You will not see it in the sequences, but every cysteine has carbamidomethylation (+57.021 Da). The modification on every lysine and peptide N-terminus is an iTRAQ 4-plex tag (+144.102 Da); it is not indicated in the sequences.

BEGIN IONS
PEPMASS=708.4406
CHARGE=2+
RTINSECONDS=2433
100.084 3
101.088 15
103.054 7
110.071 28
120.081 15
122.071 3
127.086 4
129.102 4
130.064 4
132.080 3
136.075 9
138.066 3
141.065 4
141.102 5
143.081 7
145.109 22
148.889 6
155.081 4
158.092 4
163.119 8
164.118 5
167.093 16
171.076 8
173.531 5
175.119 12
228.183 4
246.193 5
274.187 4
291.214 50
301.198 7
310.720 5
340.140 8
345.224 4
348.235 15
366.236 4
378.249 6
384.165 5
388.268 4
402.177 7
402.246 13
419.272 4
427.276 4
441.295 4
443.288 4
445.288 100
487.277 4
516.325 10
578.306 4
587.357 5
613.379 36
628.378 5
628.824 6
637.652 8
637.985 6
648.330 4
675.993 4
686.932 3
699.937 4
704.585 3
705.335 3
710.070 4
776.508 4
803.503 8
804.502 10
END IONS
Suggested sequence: VTWKPAPGK
Certainty: secure, 99%
Theoretical neutral mass: 1414.8662 Da; Precursor error: +0.3 ppm; Matched intensity: 44%; Bond coverage: 7 of 8; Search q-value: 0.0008; From protein: Collagen alpha-1(XII) chain (COL12A1, Q99715); Location: 1014-1022; Species: Homo sapiens; Neutral mass: 1414.867 Da
Fragment assignments: 291.214 [y1], 348.235 [y2], 445.288 [y3], 516.325 [y4], 613.379 [y5], 443.288 [y6^2+], 345.224 [b2], 803.503 [b4], 274.187 [y1-17], 427.276 [y3-18], 441.295 [internal-KPA], 145.109 [intact tag]

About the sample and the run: Sample from Homo sapiens. Sample details: material: brain vessel tissue; groups in itraq mix: control and three intracranial aneurysm subgroups (pooled). Proteins were subjected to digestion with trypsin. Spectra from LTQ Orbitrap, fragmentation method HCD.